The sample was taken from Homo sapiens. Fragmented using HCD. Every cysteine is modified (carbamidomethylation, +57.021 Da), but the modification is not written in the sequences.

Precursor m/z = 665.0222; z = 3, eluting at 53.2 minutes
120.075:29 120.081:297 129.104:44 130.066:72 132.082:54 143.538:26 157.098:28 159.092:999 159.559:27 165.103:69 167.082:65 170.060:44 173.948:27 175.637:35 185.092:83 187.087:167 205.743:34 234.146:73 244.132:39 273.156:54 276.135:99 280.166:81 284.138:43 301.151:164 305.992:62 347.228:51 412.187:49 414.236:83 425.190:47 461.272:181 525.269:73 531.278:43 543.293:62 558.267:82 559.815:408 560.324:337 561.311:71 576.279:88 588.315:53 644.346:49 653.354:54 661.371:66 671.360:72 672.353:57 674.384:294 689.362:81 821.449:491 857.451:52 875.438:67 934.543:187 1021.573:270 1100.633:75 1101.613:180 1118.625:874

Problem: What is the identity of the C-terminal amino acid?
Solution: Lysine, symbol K.

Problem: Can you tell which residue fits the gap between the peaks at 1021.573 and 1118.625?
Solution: Observed difference: 97.052. Matching residue: proline (P). Residue mass: 97.053.

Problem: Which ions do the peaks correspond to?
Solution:
159.092	imm W
1118.625	y10
821.449	y7
559.815	y10++
120.081	imm F
674.384	y6
1021.573	y9
934.543	y8
461.272	y4
301.151	GTAA internal
276.135	b2
576.279	b6
414.236	VNLS internal
185.092	PS internal
558.267	b6-H2O
689.362	b7
234.146	y2
671.360	b7-H2O
875.438	b8
661.371	a7
167.082	PS-H2O internal
347.228	y3
644.346	y11-NH3++
129.104	y1-H2O
284.138	WP internal
157.098	PS-CO internal

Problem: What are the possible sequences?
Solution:
1) FQGTAAIWPSLFNVNLSK: 0.99